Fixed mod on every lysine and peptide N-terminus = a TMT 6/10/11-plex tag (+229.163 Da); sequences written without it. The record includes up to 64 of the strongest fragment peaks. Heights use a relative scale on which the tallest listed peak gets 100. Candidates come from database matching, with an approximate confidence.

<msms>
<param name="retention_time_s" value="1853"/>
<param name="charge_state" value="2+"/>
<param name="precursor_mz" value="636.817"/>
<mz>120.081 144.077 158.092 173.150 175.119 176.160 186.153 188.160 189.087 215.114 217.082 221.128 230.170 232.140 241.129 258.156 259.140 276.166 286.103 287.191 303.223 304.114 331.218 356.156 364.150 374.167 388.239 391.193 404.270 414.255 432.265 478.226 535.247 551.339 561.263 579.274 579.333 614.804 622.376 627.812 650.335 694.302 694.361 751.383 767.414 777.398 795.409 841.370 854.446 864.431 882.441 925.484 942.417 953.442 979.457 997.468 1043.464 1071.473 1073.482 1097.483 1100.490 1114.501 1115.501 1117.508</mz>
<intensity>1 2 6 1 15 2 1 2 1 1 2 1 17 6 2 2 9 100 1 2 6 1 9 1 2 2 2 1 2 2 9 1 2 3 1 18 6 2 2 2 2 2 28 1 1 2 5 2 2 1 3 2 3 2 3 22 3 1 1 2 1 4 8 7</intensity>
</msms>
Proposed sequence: TTFDTSDTR
Certainty: very high
Chemical formula: C50[13C]4H86N13[15N]O21; Bonds covered: 8 of 8; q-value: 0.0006; Organism: Drosophila melanogaster; Observed mass: 1271.619 Da
Peak identities:
120.08,imm(F)
158.09,y1-17
175.12,y1
189.09,int TS
217.08,int DT
230.17,cleaved tag
258.16,y2-18
259.14,y2-17
276.17,y2
286.10,int DTS-18
303.22,a1
304.11,int DTS
331.22,b1
364.15,int TFD
374.17,y3-17
391.19,y3
404.27,a2
414.26,b2-18
432.27,b2
478.23,y4
551.34,a3
561.26,y5-18
579.27,y5
579.33,b3
627.81,p-18^2
694.30,y6
694.36,b4
767.41,a5
777.40,b5-18
795.41,b5
841.37,y7
854.45,a6
864.43,b6-18
882.44,b6
942.42,y8
979.46,b7-18
997.47,b7

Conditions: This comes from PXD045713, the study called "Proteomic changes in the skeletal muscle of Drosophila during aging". Material from Drosophila melanogaster was analysed. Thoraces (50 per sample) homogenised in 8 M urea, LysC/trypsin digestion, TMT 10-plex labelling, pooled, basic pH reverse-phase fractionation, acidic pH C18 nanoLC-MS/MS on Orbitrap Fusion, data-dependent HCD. Protease: trypsin. Spectra were acquired by HCD fragmentation; the instrument was Orbitrap Fusion.